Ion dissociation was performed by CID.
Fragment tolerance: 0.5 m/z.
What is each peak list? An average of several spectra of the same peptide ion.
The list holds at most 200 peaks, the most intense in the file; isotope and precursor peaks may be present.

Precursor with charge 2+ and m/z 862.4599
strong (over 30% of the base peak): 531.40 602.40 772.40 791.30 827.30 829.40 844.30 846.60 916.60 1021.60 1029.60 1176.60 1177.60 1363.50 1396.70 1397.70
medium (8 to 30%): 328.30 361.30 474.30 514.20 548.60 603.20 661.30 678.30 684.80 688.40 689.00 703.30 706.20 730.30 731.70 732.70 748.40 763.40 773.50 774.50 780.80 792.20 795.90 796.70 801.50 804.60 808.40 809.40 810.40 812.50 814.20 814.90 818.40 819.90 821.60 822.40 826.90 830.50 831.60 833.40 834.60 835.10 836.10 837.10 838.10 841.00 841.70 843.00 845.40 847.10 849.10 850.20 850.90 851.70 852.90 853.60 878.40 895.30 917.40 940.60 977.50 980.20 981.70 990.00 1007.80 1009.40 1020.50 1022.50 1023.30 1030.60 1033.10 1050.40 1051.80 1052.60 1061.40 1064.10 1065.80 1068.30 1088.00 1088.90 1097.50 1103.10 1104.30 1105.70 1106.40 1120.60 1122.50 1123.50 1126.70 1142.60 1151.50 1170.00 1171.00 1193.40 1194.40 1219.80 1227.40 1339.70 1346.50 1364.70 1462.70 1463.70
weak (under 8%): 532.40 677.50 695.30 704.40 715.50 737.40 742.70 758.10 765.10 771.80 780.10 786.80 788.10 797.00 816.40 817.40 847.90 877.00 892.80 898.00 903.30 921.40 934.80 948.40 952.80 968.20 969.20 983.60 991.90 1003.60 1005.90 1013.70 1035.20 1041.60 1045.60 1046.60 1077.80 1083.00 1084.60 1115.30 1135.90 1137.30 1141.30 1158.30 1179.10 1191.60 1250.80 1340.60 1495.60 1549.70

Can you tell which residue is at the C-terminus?
R, arginine.

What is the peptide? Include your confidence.
1. NNVGYFISGGIAGIVSR (0.99)

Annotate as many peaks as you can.
361.30 [y3], 474.30 [y4], 514.20 [y5-NH3], 531.40 [y5], 532.40 [y5 13C], 602.40 [y6], 678.30 [b6-NH3], 695.30 [b6], 715.50 [y7], 748.40 [y15^2], 772.40 [y8], 773.50 [y8 13C], 791.30 [b7-NH3], 792.20 [b7-NH3 13C], 808.40 [b7], 829.40 [y9], 830.50 [y9 13C], 853.60 [p-H2O^2], 878.40 [b8-NH3], 895.30 [b8], 916.60 [y10], 917.40 [y10 13C], 1009.40 [b10], 1029.60 [y11], 1030.60 [y11 13C], 1122.50 [b11], 1123.50 [b11 13C], 1176.60 [y12], 1177.60 [y12 13C], 1339.70 [y13], 1340.60 [y13 13C], 1363.50 [b14], 1364.70 [b14 13C], 1396.70 [y14], 1397.70 [y14 13C], 1462.70 [b15], 1463.70 [b15 13C], 1549.70 [b16]

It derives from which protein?
Uncharacterized mitochondrial carrier C12D12.05c (SPBC12D12.05c, O94502), residues 126 to 142.

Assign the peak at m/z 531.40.
The peak at m/z 531.40 is the ion y5, which here means the last 5 residues (GIVSR), charge 1+.

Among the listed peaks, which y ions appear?
y3, y4, y5, y6, y7, y8, y9, y10, y11, y12, y13, y14 and y15.

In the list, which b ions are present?
b6, b7, b8, b10, b11, b14, b15 and b16.